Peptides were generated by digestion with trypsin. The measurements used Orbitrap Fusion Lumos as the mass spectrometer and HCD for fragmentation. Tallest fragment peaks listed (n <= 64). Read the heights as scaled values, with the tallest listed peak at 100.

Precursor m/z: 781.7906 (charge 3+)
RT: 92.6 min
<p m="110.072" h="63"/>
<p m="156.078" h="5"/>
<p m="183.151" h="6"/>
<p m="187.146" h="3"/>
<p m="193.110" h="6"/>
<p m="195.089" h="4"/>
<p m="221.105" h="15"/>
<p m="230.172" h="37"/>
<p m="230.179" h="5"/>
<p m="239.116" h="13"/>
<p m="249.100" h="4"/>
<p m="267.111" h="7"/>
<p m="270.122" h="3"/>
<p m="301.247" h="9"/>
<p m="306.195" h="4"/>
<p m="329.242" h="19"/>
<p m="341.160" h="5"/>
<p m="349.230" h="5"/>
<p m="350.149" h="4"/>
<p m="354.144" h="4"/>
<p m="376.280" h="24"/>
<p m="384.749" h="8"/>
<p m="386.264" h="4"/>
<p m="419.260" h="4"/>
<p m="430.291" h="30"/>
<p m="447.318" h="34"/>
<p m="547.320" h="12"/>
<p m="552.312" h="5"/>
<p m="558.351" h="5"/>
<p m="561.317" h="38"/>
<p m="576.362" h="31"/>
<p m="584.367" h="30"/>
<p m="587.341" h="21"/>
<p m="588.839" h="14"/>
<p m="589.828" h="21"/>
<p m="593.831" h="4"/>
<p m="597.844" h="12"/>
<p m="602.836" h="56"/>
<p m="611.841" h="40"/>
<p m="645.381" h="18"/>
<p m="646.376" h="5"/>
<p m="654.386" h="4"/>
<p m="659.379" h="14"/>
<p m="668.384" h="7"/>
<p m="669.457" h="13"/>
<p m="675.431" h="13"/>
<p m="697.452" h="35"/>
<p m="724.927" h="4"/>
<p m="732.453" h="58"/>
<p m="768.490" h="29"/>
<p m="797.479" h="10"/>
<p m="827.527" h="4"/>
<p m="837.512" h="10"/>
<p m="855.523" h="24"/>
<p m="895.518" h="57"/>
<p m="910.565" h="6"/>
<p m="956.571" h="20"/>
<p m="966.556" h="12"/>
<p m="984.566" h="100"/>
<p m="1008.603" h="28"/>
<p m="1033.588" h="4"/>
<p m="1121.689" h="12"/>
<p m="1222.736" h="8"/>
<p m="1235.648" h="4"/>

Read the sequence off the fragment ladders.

The precursor sits at m/z 781.7906 with charge 3+, so the neutral mass is 2342.350 Da.

Beginning at water plus a proton (19.018), read the y ions from the C-terminus:
y1 376.280: +357.262 = K(+229.16)
y2 447.318: +71.038 = A
y3 576.362: +129.044 = E
y4 675.431: +99.069 = V
y5 732.453: +57.022 = G
y6 895.518: +163.065 = Y
y7 1008.603: +113.085 = L/I
y8 1121.689: +113.086 = L/I
y9 1222.736: +101.047 = T
From the last y ion to the intact peptide (MH+): 1120.62 = unidentified residues

b series, read from the N-terminus, beginning at a proton (1.007):
b1 329.242: +328.235 = V with the terminal +229.16
b2 430.291: +101.049 = T
b4 584.367: +154.076 = tentatively G + P, order unknown
b5 697.452: +113.085 = L/I
b6 768.490: +71.038 = A
b7 855.523: +87.033 = S
b8 984.566: +129.043 = E

b 984.566 plus y 1222.736 differs from the neutral mass plus two protons by 137.06 = H

These steps get as far as [TMT6plex]-VT(154.076 Da)LASEHTLLYGVEAK[TMT6plex], leaving the gaps open. Mass does not tell L from I, so L stands for either.

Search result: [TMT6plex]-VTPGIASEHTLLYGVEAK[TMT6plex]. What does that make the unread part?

PG accounts for the 154.076 gap (calc. 154.074).
The whole peptide comes to 2342.325 Da, against 2342.350 measured.

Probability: 0.99
Ions assigned: 984.566 -> b8, 110.072 -> immonium H, 732.453 -> y5, 895.518 -> y6, 602.836 -> b10-H2O²⁺, 611.841 -> b10²⁺, 561.317 -> b9²⁺, 230.172 -> cleaved tag, 697.452 -> b5, 447.318 -> y2, 576.362 -> y3, 584.367 -> b4, 430.291 -> b2, 768.490 -> b6, 1008.603 -> y7, 855.523 -> b7, 376.280 -> y1, 956.571 -> a8, 329.242 -> b1, 221.105 -> int(HT-H2O), 659.379 -> b11-H2O²⁺, 239.116 -> int(HT), 669.457 -> a5, 675.431 -> y4, 1121.689 -> y8, 966.556 -> b8-H2O, 837.512 -> b7-H2O, 301.247 -> a1, 1222.736 -> y9, 267.111 -> int(EH), 668.384 -> b11²⁺, 552.312 -> b9-H2O²⁺, 558.351 -> y3-H2O, 724.927 -> b12²⁺, 354.144 -> int(SEH), 827.527 -> a7, 249.100 -> int(EH-H2O)